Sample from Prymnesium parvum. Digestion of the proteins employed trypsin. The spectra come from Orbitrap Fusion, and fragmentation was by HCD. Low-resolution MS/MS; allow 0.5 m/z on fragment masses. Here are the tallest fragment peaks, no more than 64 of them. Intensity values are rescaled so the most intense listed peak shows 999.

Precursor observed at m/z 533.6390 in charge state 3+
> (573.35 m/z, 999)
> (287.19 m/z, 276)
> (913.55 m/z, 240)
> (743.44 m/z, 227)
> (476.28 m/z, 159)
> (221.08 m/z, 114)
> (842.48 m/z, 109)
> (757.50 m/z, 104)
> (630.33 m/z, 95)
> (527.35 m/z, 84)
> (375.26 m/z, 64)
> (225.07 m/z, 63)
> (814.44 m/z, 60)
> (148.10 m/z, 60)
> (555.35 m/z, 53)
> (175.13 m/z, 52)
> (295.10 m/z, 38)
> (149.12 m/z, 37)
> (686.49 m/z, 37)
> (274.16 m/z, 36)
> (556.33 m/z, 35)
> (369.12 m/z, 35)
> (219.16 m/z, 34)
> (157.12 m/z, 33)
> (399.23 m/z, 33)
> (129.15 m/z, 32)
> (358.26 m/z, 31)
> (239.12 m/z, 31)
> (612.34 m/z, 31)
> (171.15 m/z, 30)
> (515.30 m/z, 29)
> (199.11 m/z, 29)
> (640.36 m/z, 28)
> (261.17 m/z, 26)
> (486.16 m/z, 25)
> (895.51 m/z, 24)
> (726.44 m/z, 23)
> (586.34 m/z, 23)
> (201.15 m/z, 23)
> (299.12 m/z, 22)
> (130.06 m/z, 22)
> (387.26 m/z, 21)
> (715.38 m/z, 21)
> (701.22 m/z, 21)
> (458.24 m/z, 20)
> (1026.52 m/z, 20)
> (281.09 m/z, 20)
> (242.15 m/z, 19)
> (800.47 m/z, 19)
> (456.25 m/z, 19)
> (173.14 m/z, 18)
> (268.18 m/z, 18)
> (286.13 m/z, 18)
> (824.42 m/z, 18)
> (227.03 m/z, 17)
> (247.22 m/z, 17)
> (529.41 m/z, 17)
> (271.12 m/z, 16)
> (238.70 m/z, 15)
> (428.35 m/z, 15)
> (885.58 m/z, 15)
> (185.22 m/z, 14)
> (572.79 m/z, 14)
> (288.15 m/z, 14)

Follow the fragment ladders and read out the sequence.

Precursor m/z 533.6390 at 3+ works out to 1597.895 Da neutral mass.

Reading the y ions from the C-terminus, with water plus a proton (19.018) as the start:
y1 175.13: +156.11 = R
y3 375.26: +200.13 = tentatively A + E, or L/I + S, or T + V, order unknown
y4 476.28: +101.02 = T
y5 573.35: +97.07 = P
y6 686.49: +113.14 = L/I
y7 757.50: +71.01 = A
Remaining mass between the last y ion and MH+: 841.40 = a gap, not read here

Stepping through the b ions from the N-terminus, beginning from a proton (1.007):
b(n) 274.16: +273.15 = tentatively C(+57.02) + L/I, or S + W, order unknown
b(n) 387.26: +113.10 = L/I
b(n) 515.30: +128.04 = K/Q
b(n) 630.33: +115.03 = D
b(n) 743.44: +113.11 = L/I
b(n) 842.48: +99.04 = V
b(n) 913.55: +71.07 = A
b(n) 1026.52: +112.97 = L/I

The steps fix {273.15}L(K/Q)DLVALPT{200.13}R, where a mass stands for residues that they leave open. Each L may be isoleucine.

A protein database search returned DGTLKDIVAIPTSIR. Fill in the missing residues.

273.15: DGT, 273.096 by calculation
200.13: SI, 200.116 by calculation
Calculated mass 1597.904 Da; observed 1597.895 Da.

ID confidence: 0.99
Assigned peaks:
ion	m/z
y1	175.13
y3	375.26
y4	476.28
y5	573.35
y5^2	287.19
y6	686.49
y7	757.50
b3	274.16
b4	387.26
b5	515.30
b6	630.33
b7	743.44
b8	842.48
b9	913.55
b10	1026.52
y1-H2O	157.12
y3-NH3	358.26
y4-H2O	458.24
y5-H2O	555.35
b4-H2O	369.12
b6-H2O	612.34
b9-H2O	895.51